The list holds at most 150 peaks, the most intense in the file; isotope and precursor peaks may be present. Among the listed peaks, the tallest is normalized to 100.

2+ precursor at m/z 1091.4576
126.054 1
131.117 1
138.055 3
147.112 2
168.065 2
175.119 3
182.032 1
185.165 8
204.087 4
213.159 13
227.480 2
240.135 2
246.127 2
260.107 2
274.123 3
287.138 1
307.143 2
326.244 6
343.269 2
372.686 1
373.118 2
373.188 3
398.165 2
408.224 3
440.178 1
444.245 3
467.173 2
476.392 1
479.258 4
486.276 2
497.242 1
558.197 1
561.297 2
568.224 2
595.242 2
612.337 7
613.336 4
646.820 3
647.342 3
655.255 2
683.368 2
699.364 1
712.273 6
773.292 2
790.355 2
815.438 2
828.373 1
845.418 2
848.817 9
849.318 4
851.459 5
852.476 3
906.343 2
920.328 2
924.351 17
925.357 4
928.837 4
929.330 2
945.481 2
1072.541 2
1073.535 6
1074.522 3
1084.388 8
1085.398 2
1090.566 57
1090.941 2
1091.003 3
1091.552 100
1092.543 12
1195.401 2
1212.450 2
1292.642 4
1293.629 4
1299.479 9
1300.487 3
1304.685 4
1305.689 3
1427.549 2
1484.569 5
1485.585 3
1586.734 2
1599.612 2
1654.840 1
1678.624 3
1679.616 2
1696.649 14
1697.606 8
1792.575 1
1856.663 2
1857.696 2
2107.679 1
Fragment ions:
- y1, 147.11
- y2, 307.14
- y3, 467.17
- y4, 568.22
- y5, 655.26
- y6, 712.27
- y8, 924.35
- y9, 1084.39
- y10, 1212.45
- y11, 1299.48
- y12, 1427.55
- y13, 1484.57
- y14, 1599.61
- y15, 1696.65
- y15++, 848.82
- y16, 1856.66
- y16++, 928.84
- b2, 213.16
- b3, 326.24
- b4, 486.28
- y8-H2O, 906.34
- y10-NH3, 1195.40
- y15-H2O, 1678.62
- y16-NH3++, 920.33
- a2, 185.17
- int(LC[+57.0215]-CO), 246.13
- int(LC[+57.0215]), 274.12
- int(C[+57.0215]PD), 373.12
- int(PDGQ), 398.17
- y15++ M+1, 849.32
- y8 M+1, 925.36
- y9 M+1, 1085.40
- y11 M+1, 1300.49
- y13 M+1, 1485.59
- y15-H2O M+1, 1679.62
Top candidate: VILC[+57.0215]PDGQSQC[+57.0215]PDGSTC[+57.0215]C[+57.0215]K, near certain
Monoisotopic mass: 2180.8959 Da | Matched intensity: 34% | Backbone bonds with an ion: 16 of 18 | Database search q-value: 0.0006 | Species: Bos taurus | Neutral mass: 2180.901 Da | Cleavage: one end was not made by the enzyme | Residues the ladder does not order: V1-I2, P12-D13

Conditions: organism=Bos taurus. Sample details: strain: Holstein; material: rumen epithelium. Protein digestion was performed with trypsin. Spectra were recorded on Q Exactive HF using HCD fragmentation.